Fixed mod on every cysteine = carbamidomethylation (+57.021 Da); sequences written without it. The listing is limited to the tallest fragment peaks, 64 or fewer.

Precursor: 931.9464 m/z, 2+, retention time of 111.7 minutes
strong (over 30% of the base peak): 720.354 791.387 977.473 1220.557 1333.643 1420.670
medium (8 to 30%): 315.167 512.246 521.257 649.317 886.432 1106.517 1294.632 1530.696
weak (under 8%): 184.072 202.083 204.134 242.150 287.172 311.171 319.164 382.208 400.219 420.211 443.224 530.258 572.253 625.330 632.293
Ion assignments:
184.072 → b2-18
202.083 → b2
204.134 → y2
242.150 → internal LQ
287.172 → a3
315.167 → b3
319.164 → y3
400.219 → internal ALQS
420.211 → y4
443.224 → b4
512.246 → b5-18
521.257 → y5
530.258 → b5
625.330 → b6-18
632.293 → y6-17
649.317 → y6
720.354 → y7
791.387 → y8
886.432 → b8
977.473 → y9
1106.517 → y10
1220.557 → y11
1333.643 → y12
1420.670 → y13
Top hit: (carb)-SALQSINEWAAQTTDGK
Posterior probability: 0.85
Mods: carbamylation on the N-terminus; Monoisotopic mass: 1861.8806 Da; Backbone bonds with an ion: 14 of 16; Species: Homo sapiens; Observed mass: 1861.878 Da; Order not shown by the fragments: S1-A2, G16-K17

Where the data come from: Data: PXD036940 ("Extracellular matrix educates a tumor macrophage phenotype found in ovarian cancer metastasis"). The sample analysed here came from Homo sapiens. Conditions of this sample: clinical group: ovarian cancer metastasis; extract: ECM enrichment, urea solubilization, trypsin digest. Enzyme used for proteolysis: trypsin. Instrument of acquisition: Q Exactive.